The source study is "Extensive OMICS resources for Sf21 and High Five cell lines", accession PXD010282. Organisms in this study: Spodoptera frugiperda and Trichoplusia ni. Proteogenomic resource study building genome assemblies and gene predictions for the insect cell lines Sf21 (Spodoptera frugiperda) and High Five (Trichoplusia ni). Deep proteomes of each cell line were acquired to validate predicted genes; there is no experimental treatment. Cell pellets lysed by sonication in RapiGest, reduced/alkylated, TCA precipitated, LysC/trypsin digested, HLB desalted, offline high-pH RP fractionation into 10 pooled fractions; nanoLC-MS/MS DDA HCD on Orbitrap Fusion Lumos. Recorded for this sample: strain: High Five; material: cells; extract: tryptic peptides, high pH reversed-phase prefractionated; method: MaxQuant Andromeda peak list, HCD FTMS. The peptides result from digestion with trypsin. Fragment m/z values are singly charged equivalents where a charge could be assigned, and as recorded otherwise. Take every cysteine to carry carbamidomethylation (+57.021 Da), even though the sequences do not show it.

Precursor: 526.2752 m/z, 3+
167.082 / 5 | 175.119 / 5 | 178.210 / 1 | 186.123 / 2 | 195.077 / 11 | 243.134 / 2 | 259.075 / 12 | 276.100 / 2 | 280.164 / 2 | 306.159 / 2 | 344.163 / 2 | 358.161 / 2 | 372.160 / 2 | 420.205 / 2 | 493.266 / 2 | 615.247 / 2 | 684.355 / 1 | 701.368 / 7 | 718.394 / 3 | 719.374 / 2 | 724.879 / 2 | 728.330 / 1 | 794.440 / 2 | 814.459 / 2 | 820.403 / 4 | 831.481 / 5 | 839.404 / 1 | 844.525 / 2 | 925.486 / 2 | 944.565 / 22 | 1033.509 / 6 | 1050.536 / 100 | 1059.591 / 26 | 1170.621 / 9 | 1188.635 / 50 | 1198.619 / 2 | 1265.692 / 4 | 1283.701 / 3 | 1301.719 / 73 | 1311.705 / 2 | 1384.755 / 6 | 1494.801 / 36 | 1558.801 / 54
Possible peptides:
  QM[+15.9949]IEDLISSVNRR - very strong
Modified residues: oxidation on M2; Chemical formula: C64H113N21O23S; Calculated monoisotopic mass: 1575.8039 Da; Matched intensity: 49%; Precursor neutral mass: 1575.804 Da; Stretches of unproven order: S8-R12
Fragment ions: y1 at 175.119; y6 at 718.394; y7 at 831.481; y8 at 944.565; y9 at 1059.591; y10 at 1188.635; y11 at 1301.719; y12^2+ at 724.879; b2 at 276.100; y6-NH3 at 701.368; y7-NH3 at 814.459; y10-H2O at 1170.621; y11-H2O at 1283.701; y12-CH4SO at 1384.755; b2-NH3 at 259.075; b3-NH3 at 372.160; b5-H2O at 615.247; b6-H2O at 728.330; internal-IE at 243.134; internal-IED at 358.161